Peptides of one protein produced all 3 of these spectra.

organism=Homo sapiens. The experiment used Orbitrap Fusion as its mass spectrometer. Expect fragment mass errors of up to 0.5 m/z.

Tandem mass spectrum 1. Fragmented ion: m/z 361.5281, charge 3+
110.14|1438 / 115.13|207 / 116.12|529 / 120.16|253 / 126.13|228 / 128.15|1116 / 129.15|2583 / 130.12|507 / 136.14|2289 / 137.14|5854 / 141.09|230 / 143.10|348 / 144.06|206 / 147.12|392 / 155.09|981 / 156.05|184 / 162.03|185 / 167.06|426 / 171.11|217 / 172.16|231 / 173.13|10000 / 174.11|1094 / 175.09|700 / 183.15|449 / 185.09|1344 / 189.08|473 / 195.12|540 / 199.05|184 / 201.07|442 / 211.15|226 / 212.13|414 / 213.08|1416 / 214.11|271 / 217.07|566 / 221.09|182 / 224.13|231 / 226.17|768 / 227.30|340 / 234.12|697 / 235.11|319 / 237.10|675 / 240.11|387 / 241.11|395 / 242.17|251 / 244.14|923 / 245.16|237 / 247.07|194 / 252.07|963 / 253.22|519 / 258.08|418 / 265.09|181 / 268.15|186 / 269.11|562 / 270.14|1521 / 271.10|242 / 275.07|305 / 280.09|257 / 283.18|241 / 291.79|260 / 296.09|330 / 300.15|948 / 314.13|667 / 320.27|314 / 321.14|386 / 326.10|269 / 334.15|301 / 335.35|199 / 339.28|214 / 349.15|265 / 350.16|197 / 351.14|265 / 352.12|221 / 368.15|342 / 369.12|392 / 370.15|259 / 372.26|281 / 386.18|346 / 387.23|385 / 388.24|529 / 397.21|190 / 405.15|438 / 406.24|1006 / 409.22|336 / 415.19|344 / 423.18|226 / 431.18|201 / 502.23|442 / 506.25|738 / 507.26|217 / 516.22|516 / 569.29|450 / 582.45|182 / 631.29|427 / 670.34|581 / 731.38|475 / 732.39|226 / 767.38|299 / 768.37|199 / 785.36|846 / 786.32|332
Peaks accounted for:
* 173.13 = a2
* 137.14 = y1-H2O
* 136.14 = immonium Y
* 270.14 = y2
* 406.24 = y3
* 155.09 = y1
* 252.07 = y2-H2O
* 785.36 = y6
* 670.34 = y5
* 388.24 = y3-H2O
* 569.29 = y4
* 201.07 = b2
* 786.32 = y6 13C
Suggested sequence: SLPDTYK(+8.01)DK(+8.01)
Confidence: 99%

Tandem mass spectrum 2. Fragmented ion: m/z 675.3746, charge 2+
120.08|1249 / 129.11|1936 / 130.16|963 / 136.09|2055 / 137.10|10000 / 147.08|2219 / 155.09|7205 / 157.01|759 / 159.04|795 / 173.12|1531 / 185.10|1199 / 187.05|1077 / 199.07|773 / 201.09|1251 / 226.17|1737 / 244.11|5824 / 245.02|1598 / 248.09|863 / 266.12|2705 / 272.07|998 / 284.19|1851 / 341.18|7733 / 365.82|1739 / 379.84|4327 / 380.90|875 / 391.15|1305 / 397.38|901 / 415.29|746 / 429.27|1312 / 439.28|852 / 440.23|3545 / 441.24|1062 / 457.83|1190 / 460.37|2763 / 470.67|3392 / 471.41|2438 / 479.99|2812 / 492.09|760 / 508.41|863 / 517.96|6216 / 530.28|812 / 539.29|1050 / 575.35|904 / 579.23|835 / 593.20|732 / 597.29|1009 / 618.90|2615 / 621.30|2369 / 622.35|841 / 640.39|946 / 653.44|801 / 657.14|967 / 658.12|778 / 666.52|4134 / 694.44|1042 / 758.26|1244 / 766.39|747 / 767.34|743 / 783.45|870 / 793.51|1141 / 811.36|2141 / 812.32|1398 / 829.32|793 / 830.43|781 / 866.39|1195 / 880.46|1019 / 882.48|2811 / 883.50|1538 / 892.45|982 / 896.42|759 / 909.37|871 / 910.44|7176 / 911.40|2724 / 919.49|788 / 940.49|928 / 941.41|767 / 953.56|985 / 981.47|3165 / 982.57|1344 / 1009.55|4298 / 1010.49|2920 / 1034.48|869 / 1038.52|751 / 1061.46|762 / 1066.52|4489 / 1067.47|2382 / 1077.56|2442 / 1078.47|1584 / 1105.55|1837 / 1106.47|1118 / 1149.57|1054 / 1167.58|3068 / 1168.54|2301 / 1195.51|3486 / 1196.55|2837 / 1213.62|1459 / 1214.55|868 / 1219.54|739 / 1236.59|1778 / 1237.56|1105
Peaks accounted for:
* 137.10 = y1-H2O
* 341.18 = y3
* 155.09 = y1
* 910.44 = b8
* 517.96 = y9++
* 1066.52 = b10
* 1009.55 = b9
* 666.52 = prec-H2O++
* 440.23 = y4
* 1195.51 = b11
* 1010.49 = b9 13C
* 1196.55 = b11 13C
* 882.48 = a8
* 460.37 = y8++
* 911.40 = b8 13C
* 266.12 = y2-H2O
* 618.90 = y11++
* 1067.47 = b10 13C
* 811.36 = b7
* 284.19 = y2
* 1236.59 = y11
* 173.12 = a2
* 812.32 = b7 13C
* 201.09 = b2
* 1237.56 = y11 13C
* 441.24 = y4 13C
* 1149.57 = y10
* 539.29 = y5
* 597.29 = b5
* 892.45 = b8-H2O
* 640.39 = y6
* 575.35 = y10++
* 1034.48 = y9
* 579.23 = b5-H2O
* 919.49 = y8
* 1038.52 = a10
* 1219.54 = y11-NH3
Suggested sequence: ISDDR(+10.01)LTVVGEK(+8.01)
Confidence: 99%

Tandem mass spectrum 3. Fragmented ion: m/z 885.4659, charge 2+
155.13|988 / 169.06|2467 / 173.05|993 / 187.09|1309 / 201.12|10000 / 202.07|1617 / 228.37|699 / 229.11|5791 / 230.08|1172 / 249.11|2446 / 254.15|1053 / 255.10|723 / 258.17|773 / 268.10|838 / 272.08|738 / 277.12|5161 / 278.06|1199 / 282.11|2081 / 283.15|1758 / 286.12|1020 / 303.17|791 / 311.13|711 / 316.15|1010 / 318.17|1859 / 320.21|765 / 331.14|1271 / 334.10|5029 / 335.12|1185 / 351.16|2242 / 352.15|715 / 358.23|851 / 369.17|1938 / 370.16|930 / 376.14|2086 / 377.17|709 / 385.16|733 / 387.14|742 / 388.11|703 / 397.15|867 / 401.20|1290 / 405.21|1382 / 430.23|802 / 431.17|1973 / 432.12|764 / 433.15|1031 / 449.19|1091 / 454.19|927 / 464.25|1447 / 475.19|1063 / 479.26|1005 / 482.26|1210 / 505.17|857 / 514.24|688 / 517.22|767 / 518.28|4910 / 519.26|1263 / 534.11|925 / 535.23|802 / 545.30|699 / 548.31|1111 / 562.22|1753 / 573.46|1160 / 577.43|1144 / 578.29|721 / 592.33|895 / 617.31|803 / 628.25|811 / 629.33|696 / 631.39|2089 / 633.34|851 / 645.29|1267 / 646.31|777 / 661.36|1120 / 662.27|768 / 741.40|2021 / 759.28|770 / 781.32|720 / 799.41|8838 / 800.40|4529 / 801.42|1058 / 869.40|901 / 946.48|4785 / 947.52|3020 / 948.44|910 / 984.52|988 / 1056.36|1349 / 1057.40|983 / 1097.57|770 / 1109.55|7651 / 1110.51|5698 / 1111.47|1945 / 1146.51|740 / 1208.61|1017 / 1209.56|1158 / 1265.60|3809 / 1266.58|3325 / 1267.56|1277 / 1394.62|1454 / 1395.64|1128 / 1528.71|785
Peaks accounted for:
* 201.12 = a2
* 799.41 = y7
* 1109.55 = y9
* 229.11 = b2
* 1110.51 = y9 13C
* 518.28 = y4
* 946.48 = y8
* 800.40 = y7 13C
* 1265.60 = y11
* 1266.58 = y11 13C
* 947.52 = y8 13C
* 631.39 = y5
* 376.14 = b3
* 431.17 = y3
* 318.17 = y2
* 562.22 = b5
* 1394.62 = y12
* 519.26 = y4 13C
* 1395.64 = y12 13C
* 661.36 = b6
* 1208.61 = y10
* 155.13 = y1
* 534.11 = a5
* 505.17 = b4
* 633.34 = y11++ or a6
* 432.12 = y3 13C
* 781.32 = y7-H2O
* 377.17 = b3 13C
Suggested sequence: DIFEGVYFPAISLYK(+8.01)
Confidence: 99%

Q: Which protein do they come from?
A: Set1/Ash2 histone methyltransferase complex subunit ASH2 (ASH2L, Q9UBL3).

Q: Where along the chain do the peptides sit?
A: ISDDRLTVVGEK (394-405), SLPDTYKDK (501-509), DIFEGVYFPAISLYK (556-570).

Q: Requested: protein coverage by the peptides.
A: 36 out of 628 residues (6%).